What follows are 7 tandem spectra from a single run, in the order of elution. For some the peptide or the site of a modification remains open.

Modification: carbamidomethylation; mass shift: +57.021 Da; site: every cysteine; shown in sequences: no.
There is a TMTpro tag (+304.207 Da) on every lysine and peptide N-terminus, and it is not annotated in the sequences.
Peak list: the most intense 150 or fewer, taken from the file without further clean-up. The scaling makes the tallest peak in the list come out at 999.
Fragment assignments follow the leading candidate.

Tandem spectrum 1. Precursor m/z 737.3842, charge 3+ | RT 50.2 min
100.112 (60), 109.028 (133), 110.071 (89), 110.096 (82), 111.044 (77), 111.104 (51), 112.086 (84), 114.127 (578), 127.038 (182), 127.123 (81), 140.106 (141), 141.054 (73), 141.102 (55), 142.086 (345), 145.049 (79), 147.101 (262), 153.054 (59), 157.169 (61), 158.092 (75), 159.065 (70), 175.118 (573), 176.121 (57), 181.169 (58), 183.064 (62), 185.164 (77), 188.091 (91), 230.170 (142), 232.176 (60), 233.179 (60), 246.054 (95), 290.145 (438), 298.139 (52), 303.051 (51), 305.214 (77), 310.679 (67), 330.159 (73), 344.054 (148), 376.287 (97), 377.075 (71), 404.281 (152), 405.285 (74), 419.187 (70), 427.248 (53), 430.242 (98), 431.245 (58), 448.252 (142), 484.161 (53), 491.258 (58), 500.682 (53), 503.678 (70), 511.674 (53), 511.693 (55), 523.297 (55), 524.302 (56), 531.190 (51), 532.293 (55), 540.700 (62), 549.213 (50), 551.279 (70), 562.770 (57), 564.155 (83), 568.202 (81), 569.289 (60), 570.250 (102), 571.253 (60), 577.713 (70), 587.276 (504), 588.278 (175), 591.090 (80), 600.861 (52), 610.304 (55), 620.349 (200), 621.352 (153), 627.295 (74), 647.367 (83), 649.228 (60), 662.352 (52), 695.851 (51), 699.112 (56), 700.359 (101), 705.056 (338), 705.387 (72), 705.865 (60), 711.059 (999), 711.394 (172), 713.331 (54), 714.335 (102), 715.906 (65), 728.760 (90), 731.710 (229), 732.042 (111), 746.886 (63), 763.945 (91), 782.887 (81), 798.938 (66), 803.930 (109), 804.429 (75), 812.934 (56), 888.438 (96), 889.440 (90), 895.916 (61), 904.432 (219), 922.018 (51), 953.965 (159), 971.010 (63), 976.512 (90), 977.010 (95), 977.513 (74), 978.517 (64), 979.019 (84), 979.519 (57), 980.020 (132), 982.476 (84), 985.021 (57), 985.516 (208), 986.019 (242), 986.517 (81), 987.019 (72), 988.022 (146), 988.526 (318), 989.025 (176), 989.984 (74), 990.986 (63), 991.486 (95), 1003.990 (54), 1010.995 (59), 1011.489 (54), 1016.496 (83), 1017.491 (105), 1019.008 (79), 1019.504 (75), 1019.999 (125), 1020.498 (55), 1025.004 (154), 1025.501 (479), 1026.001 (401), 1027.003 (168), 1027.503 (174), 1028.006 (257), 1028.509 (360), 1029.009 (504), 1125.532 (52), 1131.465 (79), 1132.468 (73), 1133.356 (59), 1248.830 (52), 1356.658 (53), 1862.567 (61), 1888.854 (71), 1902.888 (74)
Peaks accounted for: 112.086: imm(R-NH3) | 127.123: reporter ion | 158.092: y1-NH3 | 175.118: y1 | 176.121: y1 13C | 290.145: y2 | 298.139: int. PAE | 305.214: cleaved tag | 376.287: a1 | 404.281: b1 | 405.285: b1 13C | 419.187: y3 | 570.250: y5-NH3 | 571.253: y5-NH3 13C | 587.276: y5 | 588.278: y5 13C | 647.367: b3 | 700.359: y6 | 731.710: p-NH3+++ | 732.042: p-NH3+++ 13C | 746.886: b7-H2O++ | 888.438: y8 | 889.440: y8 13C | 1131.465: y9 | 1132.468: y9 13C
Candidate peptides: {"VNEKY(+79.97)STLPAEDR": "confident"}
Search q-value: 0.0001

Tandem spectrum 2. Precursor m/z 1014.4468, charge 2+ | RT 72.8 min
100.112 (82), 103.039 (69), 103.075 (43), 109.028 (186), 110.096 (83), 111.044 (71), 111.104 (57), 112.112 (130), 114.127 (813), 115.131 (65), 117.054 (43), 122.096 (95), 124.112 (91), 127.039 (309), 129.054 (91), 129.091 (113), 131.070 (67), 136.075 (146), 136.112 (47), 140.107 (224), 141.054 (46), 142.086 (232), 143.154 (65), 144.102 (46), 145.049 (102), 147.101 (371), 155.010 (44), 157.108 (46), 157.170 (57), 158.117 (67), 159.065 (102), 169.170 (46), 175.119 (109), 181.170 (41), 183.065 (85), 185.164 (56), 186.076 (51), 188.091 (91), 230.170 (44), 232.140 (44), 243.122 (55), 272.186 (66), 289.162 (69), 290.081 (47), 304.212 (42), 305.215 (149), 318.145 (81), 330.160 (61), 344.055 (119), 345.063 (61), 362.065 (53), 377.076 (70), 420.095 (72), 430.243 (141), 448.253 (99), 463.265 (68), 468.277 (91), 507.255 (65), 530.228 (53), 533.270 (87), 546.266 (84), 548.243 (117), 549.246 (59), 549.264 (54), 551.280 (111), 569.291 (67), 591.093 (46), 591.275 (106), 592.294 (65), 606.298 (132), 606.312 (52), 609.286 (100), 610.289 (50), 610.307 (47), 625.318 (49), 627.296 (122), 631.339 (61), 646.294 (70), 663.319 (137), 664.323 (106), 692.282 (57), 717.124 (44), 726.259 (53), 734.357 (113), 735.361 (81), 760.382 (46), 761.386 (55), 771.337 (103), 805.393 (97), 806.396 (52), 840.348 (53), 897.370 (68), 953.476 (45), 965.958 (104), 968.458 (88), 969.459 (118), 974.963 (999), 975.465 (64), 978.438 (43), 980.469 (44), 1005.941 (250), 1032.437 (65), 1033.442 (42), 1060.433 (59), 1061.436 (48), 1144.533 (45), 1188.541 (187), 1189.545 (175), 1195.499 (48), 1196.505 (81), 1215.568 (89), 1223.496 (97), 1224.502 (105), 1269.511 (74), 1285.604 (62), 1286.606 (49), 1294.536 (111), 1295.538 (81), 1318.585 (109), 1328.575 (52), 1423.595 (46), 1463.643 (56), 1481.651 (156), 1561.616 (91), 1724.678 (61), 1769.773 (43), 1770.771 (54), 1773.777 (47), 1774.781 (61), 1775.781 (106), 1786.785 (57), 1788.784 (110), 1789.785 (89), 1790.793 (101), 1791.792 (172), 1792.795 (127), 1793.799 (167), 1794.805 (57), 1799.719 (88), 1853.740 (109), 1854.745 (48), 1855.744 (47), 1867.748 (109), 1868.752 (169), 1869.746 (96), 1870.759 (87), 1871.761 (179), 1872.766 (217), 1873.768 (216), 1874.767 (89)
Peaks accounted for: 136.075: imm(Y) | 157.108: y1-H2O | 175.119: y1 | 232.140: y2 | 289.162: y3 | 305.215: cleaved tag | 468.277: b1 | 606.298: y6 | 646.294: y7-NH3 | 663.319: y7 | 664.323: y7 13C | 734.357: y8 | 735.361: y8 13C | 805.393: y9 | 806.396: y9 13C | 840.348: b3 | 897.370: b4 | 968.458: y10 | 1032.437: a5 | 1033.442: a5 13C | 1060.433: b5 | 1061.436: b5 13C | 1188.541: y12 | 1189.545: y12 13C | 1195.499: a6 | 1223.496: b6 | 1224.502: b6 13C | 1294.536: b7 | 1295.538: b7 13C
Candidate peptides: {"YY(+79.97)EGYYAAGPGYGGR": "likely", "Y(+79.97)YEGYYAAGPGYGGR": "unlikely"}

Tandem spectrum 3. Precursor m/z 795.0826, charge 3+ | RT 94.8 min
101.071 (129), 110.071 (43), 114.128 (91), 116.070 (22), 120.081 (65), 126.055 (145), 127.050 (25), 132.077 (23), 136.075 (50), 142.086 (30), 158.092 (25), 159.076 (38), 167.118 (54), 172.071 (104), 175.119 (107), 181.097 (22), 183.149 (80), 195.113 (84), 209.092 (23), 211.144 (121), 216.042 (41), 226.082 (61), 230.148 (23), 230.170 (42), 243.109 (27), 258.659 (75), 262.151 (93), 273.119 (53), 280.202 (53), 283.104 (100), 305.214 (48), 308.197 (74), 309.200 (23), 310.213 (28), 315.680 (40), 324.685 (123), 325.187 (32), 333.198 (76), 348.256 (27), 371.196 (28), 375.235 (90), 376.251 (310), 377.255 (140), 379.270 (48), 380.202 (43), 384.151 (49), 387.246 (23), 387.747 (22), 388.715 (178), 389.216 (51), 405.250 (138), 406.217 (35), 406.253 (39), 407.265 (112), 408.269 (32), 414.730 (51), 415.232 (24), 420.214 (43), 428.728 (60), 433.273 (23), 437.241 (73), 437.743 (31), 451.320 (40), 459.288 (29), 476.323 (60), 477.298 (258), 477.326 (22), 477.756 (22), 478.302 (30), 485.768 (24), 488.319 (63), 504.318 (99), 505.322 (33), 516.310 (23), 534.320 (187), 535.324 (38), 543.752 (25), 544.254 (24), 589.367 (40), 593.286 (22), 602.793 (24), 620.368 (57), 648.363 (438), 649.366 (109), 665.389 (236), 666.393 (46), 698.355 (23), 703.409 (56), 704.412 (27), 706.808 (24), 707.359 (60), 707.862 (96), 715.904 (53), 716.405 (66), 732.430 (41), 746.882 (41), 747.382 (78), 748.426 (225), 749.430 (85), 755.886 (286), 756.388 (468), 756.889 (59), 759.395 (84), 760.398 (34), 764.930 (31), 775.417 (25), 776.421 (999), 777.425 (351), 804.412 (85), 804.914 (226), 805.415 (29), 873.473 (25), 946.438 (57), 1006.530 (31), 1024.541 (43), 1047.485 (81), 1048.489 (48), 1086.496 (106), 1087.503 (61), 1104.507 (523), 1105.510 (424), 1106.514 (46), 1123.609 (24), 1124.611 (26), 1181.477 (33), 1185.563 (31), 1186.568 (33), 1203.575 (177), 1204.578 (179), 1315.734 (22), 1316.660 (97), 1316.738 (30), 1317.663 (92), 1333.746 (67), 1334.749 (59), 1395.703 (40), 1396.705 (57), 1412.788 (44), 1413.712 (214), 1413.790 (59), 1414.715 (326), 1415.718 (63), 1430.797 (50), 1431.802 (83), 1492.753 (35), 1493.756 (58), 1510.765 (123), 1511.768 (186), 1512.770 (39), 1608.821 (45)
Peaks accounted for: 101.071: imm(Q) | 136.075: imm(Y) | 158.092: y1-NH3 | 159.076: int. TG | 167.118: int. PP-CO | 172.071: int. GN | 175.119: y1 | 183.149: int. PL-CO | 195.113: int. PP | 211.144: int. PL | 216.042: imm(Y(ph)) | 243.109: int. NQ | 262.151: y2 | 273.119: int. TGN | 305.214: cleaved tag | 308.197: int. PPL | 309.200: int. PPL 13C | 310.213: int. PLV | 348.256: a1 | 375.235: y3 | 376.251: b1 | 377.255: b1 13C | 405.250: int. PPPL | 406.253: int. PPPL 13C | 407.265: int. PPLV | 408.269: int. PPLV 13C | 459.288: b2-H2O | 477.298: b2 | 478.302: b2 13C | 488.319: y4 | 504.318: int. PPPLV | 505.322: int. PPPLV 13C | 516.310: b3-H2O | 534.320: b3 | 535.324: b3 13C | 543.752: y9-H2O++ | 544.254: y9-H2O++ 13C | 589.367: y5 | 593.286: y10-H2O++ | 620.368: a4 | 648.363: b4 | 649.366: b4 13C | 698.355: y12-H2O++ | 703.409: y6 | 704.412: y6 13C | 707.359: y12++ | 707.862: y12++ 13C | 746.882: y13-H2O++ | 748.426: a5 | 749.430: a5 13C | 755.886: y13++ | 756.388: y13++ 13C | 756.889: y13++ 13C2 | 759.395: b5-NH3 | 760.398: b5-NH3 13C | 776.421: b5 | 777.425: b5 13C | 804.412: y14++ | 873.473: b6 | 946.438: y7 | 1047.485: y8 | 1048.489: y8 13C | 1086.496: y9-H2O | 1087.503: y9-H2O 13C | 1104.507: y9 | 1105.510: y9 13C | 1106.514: y9 13C2 | 1185.563: y10-H2O | 1186.568: y10-H2O 13C | 1203.575: y10 | 1204.578: y10 13C | 1316.660: y11 | 1317.663: y11 13C | 1395.703: y12-H2O | 1396.705: y12-H2O 13C | 1413.712: y12 | 1414.715: y12 13C | 1415.718: y12 13C2 | 1492.753: y13-H2O | 1493.756: y13-H2O 13C | 1510.765: y13 | 1511.768: y13 13C | 1512.770: y13 13C2
Candidate peptides: {"ATGNQPPPLVGTY(+79.97)NTLLSR": "confident"}
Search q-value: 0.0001

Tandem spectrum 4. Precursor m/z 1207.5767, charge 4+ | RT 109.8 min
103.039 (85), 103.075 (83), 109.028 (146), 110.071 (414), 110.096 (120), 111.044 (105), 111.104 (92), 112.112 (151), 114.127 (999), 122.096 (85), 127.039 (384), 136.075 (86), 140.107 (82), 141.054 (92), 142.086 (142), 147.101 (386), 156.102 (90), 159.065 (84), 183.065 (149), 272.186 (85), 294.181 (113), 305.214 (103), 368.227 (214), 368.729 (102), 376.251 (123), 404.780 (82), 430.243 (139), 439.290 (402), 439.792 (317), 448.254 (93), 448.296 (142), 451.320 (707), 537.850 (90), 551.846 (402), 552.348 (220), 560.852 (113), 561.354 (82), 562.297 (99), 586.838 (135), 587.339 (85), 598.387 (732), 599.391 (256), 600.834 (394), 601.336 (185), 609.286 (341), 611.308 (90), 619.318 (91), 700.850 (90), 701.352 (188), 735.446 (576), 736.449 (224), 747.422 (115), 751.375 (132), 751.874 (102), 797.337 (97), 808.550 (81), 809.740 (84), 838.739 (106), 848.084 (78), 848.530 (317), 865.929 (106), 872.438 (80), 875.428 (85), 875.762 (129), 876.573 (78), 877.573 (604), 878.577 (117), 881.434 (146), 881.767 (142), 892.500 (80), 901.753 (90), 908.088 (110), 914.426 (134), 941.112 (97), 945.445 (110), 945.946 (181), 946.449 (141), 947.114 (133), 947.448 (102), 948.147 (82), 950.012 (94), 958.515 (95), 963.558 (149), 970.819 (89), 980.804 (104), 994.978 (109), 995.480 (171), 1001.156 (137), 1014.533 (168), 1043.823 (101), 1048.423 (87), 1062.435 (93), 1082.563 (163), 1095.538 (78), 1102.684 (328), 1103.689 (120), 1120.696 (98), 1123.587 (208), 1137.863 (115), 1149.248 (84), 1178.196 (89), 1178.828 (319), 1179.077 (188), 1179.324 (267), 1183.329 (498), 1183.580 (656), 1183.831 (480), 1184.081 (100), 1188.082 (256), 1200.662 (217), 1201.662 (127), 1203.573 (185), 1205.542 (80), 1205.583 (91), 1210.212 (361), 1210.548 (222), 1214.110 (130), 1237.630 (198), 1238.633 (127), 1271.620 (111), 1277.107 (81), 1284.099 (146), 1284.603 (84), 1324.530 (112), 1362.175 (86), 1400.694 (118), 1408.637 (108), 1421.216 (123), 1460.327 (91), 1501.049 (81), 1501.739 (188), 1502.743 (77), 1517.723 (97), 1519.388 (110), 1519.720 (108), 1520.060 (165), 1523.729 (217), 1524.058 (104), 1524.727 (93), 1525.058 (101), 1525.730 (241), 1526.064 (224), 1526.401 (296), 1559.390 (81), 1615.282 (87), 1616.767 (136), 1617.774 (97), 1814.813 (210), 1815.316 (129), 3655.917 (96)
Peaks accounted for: 110.071: imm(H) | 136.075: imm(Y) | 294.181: int. PPV | 305.214: cleaved tag | 368.227: y3++ | 368.729: y3++ 13C | 376.251: b1 | 404.780: b2++ | 439.290: b3-H3PO4++ | 439.792: b3-H3PO4++ 13C | 451.320: y1 | 551.846: b5-H3PO4++ | 552.348: b5-H3PO4++ 13C | 562.297: y6++ | 598.387: y2 | 599.391: y2 13C | 600.834: b5++ | 601.336: b5++ 13C | 619.318: y7++ | 700.850: y8++ | 735.446: y3 | 736.449: y3 13C | 747.422: b8++ | 751.375: y9++ | 751.874: y9++ 13C | 808.550: b2 | 848.530: y4 | 877.573: b3-H3PO4 | 878.577: b3-H3PO4 13C | 901.753: y19+++ | 945.445: y12++ | 945.946: y12++ 13C | 946.449: y12++ 13C2 | 947.114: b19+++ | 947.448: b19+++ 13C | 958.515: b3-NH3 | 963.558: y5 | 994.978: y13++ | 995.480: y13++ 13C | 1082.563: b14-H3PO4++ | 1102.684: b5-H3PO4 | 1103.689: b5-H3PO4 13C | 1123.587: y6 | 1200.662: b5 | 1201.662: b5 13C | 1237.630: y7 | 1238.633: y7 13C | 1400.694: y8 | 1501.739: y9 | 1502.743: y9 13C | 1616.767: y10 | 1617.774: y10 13C
Candidate peptides: {"AKS(+79.97)PQPPVEEEDEHFDDTVVCLDTYNCDLHFK": "confident"}

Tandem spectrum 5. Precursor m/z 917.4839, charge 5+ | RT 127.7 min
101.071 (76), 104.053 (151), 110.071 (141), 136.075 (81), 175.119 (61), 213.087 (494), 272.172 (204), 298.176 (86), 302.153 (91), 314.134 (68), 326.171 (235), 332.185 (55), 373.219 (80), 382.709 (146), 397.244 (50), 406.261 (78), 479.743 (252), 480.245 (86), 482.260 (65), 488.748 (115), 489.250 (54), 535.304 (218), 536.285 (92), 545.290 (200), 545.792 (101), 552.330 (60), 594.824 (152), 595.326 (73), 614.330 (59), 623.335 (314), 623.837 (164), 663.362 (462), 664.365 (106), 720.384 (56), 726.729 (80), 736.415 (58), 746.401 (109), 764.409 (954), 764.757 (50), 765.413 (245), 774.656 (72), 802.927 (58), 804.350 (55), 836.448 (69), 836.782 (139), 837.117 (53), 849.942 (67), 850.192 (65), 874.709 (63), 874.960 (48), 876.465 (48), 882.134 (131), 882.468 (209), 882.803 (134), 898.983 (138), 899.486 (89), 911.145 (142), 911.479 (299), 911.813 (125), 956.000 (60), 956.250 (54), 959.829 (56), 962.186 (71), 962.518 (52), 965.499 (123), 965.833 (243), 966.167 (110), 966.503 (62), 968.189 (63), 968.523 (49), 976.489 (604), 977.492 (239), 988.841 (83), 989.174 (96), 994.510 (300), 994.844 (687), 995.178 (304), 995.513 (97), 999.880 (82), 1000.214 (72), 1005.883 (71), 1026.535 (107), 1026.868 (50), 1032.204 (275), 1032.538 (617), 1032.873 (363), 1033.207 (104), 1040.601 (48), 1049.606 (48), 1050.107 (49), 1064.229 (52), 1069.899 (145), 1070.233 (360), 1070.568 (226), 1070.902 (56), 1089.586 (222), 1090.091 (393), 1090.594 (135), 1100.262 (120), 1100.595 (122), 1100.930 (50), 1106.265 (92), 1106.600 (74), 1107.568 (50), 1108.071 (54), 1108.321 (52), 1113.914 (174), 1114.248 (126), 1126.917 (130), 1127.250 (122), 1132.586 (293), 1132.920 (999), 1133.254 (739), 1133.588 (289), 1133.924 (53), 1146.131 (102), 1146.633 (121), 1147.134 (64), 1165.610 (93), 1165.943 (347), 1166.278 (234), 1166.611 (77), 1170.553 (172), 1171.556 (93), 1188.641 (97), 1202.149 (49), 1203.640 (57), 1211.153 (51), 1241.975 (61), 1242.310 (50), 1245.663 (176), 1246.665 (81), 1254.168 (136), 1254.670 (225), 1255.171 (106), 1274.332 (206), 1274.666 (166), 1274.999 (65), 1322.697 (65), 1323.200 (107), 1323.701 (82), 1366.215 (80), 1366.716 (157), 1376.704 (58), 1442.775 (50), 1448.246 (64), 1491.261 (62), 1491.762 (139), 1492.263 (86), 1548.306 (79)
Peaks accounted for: 101.071: imm(Q) | 104.053: imm(M) | 110.071: imm(H) | 136.075: imm(Y) | 175.119: y1 | 213.087: int. PD | 272.172: y2 | 298.176: int. VTP | 302.153: int. GML | 314.134: int. TPD | 326.171: int. PDL | 373.219: y3 | 406.261: b1 | 482.260: int. PDLVG | 535.304: b2 | 663.362: b3 | 664.365: b3 13C | 726.729: y16+++ | 736.415: a4 | 746.401: b4-H2O | 764.409: b4 | 765.413: b4 13C | 836.448: y19+++ | 836.782: y19+++ 13C | 837.117: y19+++ 13C2 | 882.134: y20+++ | 882.468: y20+++ 13C | 882.803: y20+++ 13C2 | 898.983: y13++ | 899.486: y13++ 13C | 911.145: y21+++ | 911.479: y21+++ 13C | 911.813: y21+++ 13C2 | 965.499: y22+++ | 965.833: y22+++ 13C | 966.167: y22+++ 13C2 | 966.503: y22+++ 13C3 | 976.489: b6 | 977.492: b6 13C | 994.510: b24+++ | 994.844: b24+++ 13C | 995.178: b24+++ 13C2 | 995.513: b24+++ 13C3 | 1032.204: y24+++ | 1032.538: y24+++ 13C | 1032.873: y24+++ 13C2 | 1033.207: y24+++ 13C3 | 1069.899: y25+++ | 1070.233: y25+++ 13C | 1070.568: y25+++ 13C2 | 1070.902: y25+++ 13C3 | 1132.586: y27+++ | 1132.920: y27+++ 13C | 1133.254: y27+++ 13C2 | 1133.588: y27+++ 13C3 | 1146.131: y17++ | 1146.633: y17++ 13C | 1147.134: y17++ 13C2 | 1165.610: y28+++ | 1165.943: y28+++ 13C | 1166.278: y28+++ 13C2 | 1166.611: y28+++ 13C3 | 1170.553: y10 | 1171.556: y10 13C | 1188.641: b8 | 1202.149: y18-NH3++ | 1245.663: b9 | 1246.665: b9 13C | 1254.168: y19++ | 1254.670: y19++ 13C | 1255.171: y19++ 13C2 | 1322.697: y20++ | 1323.200: y20++ 13C | 1323.701: y20++ 13C2 | 1366.215: y21++ | 1366.716: y21++ 13C | 1376.704: b10 | 1491.261: b24++ | 1491.762: b24++ 13C | 1492.263: b24++ 13C2
Candidate peptides: {"TEQTPDLVGMLLSYSHSELPQRPPKPAIY(+79.97)SSVTPR": "confident"}
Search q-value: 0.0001

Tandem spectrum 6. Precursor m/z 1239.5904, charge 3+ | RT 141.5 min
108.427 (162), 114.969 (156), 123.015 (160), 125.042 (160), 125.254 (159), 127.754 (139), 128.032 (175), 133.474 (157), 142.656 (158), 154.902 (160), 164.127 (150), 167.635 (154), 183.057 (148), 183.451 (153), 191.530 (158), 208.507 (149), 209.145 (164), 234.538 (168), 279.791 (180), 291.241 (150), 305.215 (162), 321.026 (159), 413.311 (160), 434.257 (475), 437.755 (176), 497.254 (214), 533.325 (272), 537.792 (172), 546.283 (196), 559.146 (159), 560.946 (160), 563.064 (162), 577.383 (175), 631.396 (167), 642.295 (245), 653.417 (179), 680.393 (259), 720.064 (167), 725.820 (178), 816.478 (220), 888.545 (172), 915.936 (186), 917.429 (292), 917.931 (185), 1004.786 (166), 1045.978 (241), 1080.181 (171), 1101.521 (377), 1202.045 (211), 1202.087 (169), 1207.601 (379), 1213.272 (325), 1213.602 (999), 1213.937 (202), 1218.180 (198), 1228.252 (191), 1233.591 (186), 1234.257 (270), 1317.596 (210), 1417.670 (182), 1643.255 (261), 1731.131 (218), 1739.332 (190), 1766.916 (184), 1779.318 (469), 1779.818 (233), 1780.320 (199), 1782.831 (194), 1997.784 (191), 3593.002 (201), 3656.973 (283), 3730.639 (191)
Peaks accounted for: 305.215: cleaved tag | 434.257: b1 | 533.325: b2 | 653.417: y3 | 680.393: b3 | 816.478: y4 | 1101.521: b7 | 1233.591: p-H2O+++ | 1317.596: b9
Candidate peptides: {"EVFSSCSSEVVLSGDDEEY(+79.97)QRIYTTK": "probable"}

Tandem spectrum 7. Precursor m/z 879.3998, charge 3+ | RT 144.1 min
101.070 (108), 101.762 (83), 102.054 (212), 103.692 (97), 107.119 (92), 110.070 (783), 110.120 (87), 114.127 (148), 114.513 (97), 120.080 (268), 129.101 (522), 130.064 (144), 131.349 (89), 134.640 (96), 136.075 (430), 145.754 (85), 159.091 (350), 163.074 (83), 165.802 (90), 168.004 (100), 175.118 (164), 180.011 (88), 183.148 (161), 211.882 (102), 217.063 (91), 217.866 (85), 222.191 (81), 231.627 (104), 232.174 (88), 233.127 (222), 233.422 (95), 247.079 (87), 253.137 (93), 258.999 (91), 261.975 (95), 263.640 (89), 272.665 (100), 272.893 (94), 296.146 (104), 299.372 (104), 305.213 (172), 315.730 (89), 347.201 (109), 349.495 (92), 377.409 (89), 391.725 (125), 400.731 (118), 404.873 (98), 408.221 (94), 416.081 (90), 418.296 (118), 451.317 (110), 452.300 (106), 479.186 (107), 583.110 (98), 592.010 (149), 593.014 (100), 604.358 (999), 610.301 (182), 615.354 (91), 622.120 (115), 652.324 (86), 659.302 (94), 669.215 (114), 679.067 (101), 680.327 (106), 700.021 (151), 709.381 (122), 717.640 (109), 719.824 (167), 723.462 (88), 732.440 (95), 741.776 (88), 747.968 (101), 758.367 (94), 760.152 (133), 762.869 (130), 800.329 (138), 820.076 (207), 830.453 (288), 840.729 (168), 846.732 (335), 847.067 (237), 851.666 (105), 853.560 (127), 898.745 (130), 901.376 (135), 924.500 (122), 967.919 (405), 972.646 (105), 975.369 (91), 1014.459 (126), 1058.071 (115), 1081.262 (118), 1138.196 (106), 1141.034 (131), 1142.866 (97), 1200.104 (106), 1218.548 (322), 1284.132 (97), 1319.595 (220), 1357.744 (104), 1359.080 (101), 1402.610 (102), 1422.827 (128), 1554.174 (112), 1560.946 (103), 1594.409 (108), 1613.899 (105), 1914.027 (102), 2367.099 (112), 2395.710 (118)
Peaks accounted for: 102.054: imm(E) | 110.070: imm(H) | 120.080: imm(F) | 136.075: imm(Y) | 175.118: y1 | 305.213: cleaved tag | 347.201: y3 | 418.296: b1 | 479.186: int. DPEH | 604.358: b3 | 610.301: b8++ | 680.327: b10-H2O++ | 762.869: b11++ | 800.329: y6-H2O | 830.453: b5 | 846.732: p-H3PO4+++ | 847.067: p-H3PO4+++ 13C | 901.376: y7-H3PO4 | 967.919: y16-H3PO4++ | 1014.459: y8-H3PO4 | 1218.548: y10-H3PO4 | 1319.595: y11-H3PO4
Candidate peptides: {"IADPEHDHTGFLT(+79.97)EY(+79.97)VATR": "possible", "IADPEHDHTGFLTEY(+79.97)VAT(+79.97)R": "possible"}

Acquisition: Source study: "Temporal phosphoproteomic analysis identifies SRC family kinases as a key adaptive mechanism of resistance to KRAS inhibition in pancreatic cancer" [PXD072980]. The sample was sourced from Homo sapiens. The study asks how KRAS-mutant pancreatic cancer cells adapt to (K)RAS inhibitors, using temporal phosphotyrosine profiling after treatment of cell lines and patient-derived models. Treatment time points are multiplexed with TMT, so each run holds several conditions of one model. Conditions of this sample: strain: Panc 04.03; material: pancreatic cancer cells. The protein sample was treated with trypsin for digestion. The instrument was Orbitrap Exploris 480, and the fragmentation method was HCD.